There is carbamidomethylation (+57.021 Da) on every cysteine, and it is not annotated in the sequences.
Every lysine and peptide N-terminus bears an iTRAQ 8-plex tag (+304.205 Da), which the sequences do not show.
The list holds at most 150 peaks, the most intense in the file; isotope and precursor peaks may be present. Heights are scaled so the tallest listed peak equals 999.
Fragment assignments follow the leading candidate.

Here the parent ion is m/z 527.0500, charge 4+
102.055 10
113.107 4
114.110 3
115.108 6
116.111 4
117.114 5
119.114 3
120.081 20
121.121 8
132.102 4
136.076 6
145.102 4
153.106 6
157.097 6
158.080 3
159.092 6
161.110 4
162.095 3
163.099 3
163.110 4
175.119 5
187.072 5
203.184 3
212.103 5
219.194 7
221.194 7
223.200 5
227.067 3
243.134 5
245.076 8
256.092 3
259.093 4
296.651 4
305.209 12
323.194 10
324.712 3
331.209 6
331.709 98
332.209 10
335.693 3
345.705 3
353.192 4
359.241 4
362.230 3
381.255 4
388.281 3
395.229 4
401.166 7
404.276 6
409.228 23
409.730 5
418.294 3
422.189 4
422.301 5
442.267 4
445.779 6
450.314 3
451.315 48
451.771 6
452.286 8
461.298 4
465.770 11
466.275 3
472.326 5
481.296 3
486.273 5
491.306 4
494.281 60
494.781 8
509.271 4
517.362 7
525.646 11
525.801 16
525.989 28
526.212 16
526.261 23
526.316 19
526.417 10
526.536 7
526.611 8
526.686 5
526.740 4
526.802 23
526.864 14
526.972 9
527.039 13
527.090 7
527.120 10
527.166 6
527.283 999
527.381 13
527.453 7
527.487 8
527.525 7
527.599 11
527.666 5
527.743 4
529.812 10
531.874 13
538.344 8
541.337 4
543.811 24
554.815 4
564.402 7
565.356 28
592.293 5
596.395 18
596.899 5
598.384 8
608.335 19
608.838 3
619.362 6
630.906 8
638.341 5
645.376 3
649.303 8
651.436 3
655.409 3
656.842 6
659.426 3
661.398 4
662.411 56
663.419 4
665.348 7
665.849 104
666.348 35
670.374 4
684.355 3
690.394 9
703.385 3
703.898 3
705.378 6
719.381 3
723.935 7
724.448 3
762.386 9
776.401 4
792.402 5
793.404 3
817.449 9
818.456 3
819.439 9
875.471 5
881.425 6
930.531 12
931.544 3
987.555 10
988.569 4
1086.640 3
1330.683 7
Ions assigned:
y_1+ +K	451.315
y_2+ +N	565.356
y_3+ +P	662.411
y_3++	331.709
b_1+ +H	442.267
b_2+ +V	541.337
b_3+ +E	670.374
b_3++	335.693
b_4+ +F	817.449
b_4++	409.228
b_5+ +I	930.531
b_5++	465.770
b_6+ +G	987.555
b_6++	494.281
b_7++ +V	543.811
b_8++ +E	608.335
b_9+ +D	1330.683
b_9++	665.849
y_3-NH3+	645.376
y_3-NH3++	323.194
b_9-H2O++	656.842
GV internal	157.097
PN internal	212.103
ED-H2O internal	227.067
ED internal	245.076
GVED internal	401.166
Imm-E	102.055
tag ion	305.209
reporter ion	113.107
reporter ion	114.110
reporter ion	115.108
reporter ion	116.111
reporter ion	117.114
reporter ion	119.114
reporter ion	121.121
y_3++ iso1	332.209
b_4++ iso1	409.730
b_5++ iso1	466.275
b_6++ iso1	494.781
b_8++ iso1	608.838
y_3+ iso1	663.419
b_9++ iso1	666.348
b_4+ iso1	818.456
Rank 1: HVEFIGVEDLPNK
Probability correct: 0.99
Chemical formula: C82[13C]14H153N23[15N]2O27
Share of listed intensity explained: 29%
Bonds covered: 12 of 12
Order not shown by the fragments: none

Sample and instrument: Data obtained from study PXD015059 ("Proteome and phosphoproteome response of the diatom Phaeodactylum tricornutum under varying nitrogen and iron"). Organism(s): Phaeodactylum tricornutum. Recorded for this sample: material: cells. Proteolytic enzyme: trypsin. Note that the instrument was LTQ Orbitrap Velos.